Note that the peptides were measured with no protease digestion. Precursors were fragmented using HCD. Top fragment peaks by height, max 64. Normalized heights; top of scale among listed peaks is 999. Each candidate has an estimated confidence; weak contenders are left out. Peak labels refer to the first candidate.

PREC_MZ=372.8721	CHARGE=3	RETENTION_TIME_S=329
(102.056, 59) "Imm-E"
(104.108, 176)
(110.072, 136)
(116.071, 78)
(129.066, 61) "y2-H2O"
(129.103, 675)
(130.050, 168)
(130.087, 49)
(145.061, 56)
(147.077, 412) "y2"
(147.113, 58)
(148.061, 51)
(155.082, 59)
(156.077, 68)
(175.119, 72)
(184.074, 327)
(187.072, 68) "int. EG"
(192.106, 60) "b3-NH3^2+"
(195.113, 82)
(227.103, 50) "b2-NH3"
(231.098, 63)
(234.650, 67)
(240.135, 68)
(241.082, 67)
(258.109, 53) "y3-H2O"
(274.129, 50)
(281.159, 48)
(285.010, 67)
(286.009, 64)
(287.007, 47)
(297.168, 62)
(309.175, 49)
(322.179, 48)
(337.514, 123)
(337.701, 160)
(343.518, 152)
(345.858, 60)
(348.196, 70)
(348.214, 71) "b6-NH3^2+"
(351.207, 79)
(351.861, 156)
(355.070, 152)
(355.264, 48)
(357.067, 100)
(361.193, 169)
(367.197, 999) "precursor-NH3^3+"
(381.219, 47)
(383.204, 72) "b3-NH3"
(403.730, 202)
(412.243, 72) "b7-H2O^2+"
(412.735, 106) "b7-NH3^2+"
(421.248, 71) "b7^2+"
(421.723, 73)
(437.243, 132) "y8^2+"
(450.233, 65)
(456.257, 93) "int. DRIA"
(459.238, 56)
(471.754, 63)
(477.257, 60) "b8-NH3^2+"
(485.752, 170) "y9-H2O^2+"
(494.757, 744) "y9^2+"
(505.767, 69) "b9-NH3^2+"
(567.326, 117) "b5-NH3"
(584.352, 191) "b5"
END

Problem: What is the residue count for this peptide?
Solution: It has 10 residues.

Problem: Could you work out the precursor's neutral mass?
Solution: 1115.594 Da; that is (m/z − 1.00728) times 3.

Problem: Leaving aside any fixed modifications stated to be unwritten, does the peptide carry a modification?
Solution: Nope.

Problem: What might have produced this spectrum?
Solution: KDRIAKEEGA 0.99

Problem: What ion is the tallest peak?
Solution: The ion precursor-NH3^3+ gives the peak at m/z 367.197; it corresponds to the whole peptide after loss of ammonia.

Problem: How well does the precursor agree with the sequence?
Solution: We calculate m/z 372.8718, so the error is +0.9 ppm.

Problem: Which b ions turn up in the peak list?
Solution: b5 and b7.